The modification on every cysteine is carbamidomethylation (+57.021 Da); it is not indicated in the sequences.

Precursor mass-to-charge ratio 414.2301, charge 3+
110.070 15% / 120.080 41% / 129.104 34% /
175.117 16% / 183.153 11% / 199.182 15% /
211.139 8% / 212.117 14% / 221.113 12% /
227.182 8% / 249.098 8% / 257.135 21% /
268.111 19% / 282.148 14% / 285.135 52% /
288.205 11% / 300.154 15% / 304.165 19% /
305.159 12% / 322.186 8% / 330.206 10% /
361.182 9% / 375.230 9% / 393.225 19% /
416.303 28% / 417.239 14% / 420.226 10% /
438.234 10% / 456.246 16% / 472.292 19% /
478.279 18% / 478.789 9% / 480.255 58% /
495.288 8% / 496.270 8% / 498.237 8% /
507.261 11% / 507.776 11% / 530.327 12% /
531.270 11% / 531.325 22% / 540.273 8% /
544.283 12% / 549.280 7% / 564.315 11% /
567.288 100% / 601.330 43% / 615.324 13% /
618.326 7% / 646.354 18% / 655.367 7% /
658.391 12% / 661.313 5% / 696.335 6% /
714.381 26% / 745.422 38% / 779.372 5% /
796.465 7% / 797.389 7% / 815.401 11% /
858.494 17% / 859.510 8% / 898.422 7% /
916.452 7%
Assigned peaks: y_1 = 175.117, y_2 = 322.186, y_3 = 393.225, y_4 = 480.255, y_5 = 567.288, y_7 = 815.401, y_8 = 916.452, y_9^2 = 507.261, y_2-NH3 = 305.159, y_5-H2O = 549.280, y_7-H2O = 797.389, internal PTT = 300.154, Imm-F = 120.080
Assignment: VKPTTFSSAFR - 99%
Modifications: none
Calculated monoisotopic mass: 1239.6612 Da
Intensity explained: 30%
Cleavages seen: 8 of 10
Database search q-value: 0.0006
Order not shown by the fragments: V1-K2, T5-F6

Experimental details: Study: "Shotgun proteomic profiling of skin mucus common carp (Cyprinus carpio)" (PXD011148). Organism(s): Cyprinus carpio. Sample details: material: skin mucus; treatment: Ichthyophthirius multifiliis exposure by cohabitation; time: 1 day post-exposure; group: exposed 1 day. The protease used was trypsin. Instrument used: TripleTOF 5600.